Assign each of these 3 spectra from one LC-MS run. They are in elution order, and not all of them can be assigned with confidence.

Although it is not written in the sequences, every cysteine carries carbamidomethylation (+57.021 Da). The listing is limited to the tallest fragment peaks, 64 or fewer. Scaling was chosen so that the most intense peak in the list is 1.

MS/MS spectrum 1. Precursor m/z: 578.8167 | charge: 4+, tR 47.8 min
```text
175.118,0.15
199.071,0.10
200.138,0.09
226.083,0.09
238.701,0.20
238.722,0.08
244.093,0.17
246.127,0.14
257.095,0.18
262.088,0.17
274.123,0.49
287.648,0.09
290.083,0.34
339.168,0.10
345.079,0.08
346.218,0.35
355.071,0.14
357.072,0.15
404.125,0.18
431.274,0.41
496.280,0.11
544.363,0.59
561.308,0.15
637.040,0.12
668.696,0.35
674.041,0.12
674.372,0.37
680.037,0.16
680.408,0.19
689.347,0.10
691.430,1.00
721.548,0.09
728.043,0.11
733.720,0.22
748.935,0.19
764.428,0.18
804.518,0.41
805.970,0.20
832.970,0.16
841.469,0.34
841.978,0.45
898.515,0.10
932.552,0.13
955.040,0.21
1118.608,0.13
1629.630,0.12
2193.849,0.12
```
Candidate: LCENIANHLKDAQLFIQRK picked at isotope +1
Reliability: 95%
Runners-up: none
Modified residues: only the fixed ones
Measured neutral mass: 2311.238 Da (M+1 peak)
Fragment matches: 226.083 -> int(EN-H2O), 244.093 -> int(EN), 246.127 -> a2, 262.088 -> int(CE-CO), 274.123 -> b2, 290.083 -> int(CE), 346.218 -> y5^2, 404.125 -> int(CEN), 431.274 -> y3, 544.363 -> y4, 637.040 -> y16^3, 680.037 -> y17^3, 680.408 -> y11^2, 691.430 -> y5, 748.935 -> y12^2, 804.518 -> y6, 805.970 -> y13^2, 832.970 -> y14-NH3^2, 841.469 -> y14^2, 932.552 -> y7, 955.040 -> y16^2

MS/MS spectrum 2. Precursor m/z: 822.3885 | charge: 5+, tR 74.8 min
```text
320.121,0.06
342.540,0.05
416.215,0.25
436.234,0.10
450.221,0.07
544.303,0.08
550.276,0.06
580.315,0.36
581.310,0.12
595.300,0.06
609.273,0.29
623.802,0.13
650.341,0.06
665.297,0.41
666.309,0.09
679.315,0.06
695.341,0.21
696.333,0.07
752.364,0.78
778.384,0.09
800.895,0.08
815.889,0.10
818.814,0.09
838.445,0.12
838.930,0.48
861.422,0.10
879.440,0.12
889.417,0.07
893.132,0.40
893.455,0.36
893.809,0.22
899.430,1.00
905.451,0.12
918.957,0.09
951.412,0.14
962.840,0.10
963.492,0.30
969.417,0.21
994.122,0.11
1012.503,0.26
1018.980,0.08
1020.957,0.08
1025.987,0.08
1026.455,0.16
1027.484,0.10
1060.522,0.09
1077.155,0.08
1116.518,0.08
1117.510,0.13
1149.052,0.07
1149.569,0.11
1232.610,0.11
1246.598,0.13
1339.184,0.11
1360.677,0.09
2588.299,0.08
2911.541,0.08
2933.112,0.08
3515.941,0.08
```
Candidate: GHGALNDLTFTEEVDMKEMDAALKEQGYIFGDYIER picked at isotope +2
Reliability: 80%
Runners-up: GHGALNDLTFTEEVDMKEMDAALKEQ[Deamidated]GYIFGDYIER picked at isotope +1 (10%)
Measured neutral mass: 4106.906 Da (M+2 peak)
Fragment matches, taking the likeliest candidate: 436.234 -> b5, 450.221 -> y7^2, 550.276 -> b6, 580.315 -> y4, 665.297 -> b7, 695.341 -> y5, 752.364 -> y6, 778.384 -> b8, 800.895 -> y13-NH3^2, 861.422 -> b9-H2O, 879.440 -> b9, 899.430 -> y7, 1012.503 -> y8, 1027.484 -> y26^3, 1117.510 -> b20^2, 1232.610 -> y10, 1360.677 -> y11

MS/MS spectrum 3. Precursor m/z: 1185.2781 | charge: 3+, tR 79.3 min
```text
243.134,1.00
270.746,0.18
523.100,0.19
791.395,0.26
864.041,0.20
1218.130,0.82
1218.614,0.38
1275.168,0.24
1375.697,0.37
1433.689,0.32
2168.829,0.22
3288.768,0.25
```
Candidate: ELLFSVDNSISQSIGGVILFHETLYQKDSQGK picked at isotope +1
Reliability: 25%
Runners-up: ELLFSVDN[Deamidated]SISQSIGGVILFHETLYQKDSQGK (20%); ELLFSVDNSISQ[Deamidated]SIGGVILFHETLYQKDSQGK (10%)
Measured neutral mass: 3552.812 Da (M+1 peak)
Fragment matches, taking the likeliest candidate: 243.134 -> b2, 1218.130 -> y22^2, 1433.689 -> y12

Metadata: Sample origin: Rattus norvegicus. The study examines how the pesticide and mitochondrial complex I inhibitor tebufenpyrad affects liver cells using proteomics. Primary rat hepatocytes were exposed for 24 hours to tebufenpyrad or a DMSO solvent control in triplicate, and both cell lysates and culture media (secretome) were analysed. Cells lysed in IP lysis buffer; media proteins acetone-precipitated; urea denaturation, TCEP reduction, iodoacetamide alkylation, trypsin digestion, C18 tip desalting; LC-MS/MS on Q Exactive. The sample: treatment: vehicle (DMSO); dose: 0 µM (1% DMSO); time: 24 h. Digestion enzyme: trypsin. The instrument in this experiment was Q Exactive.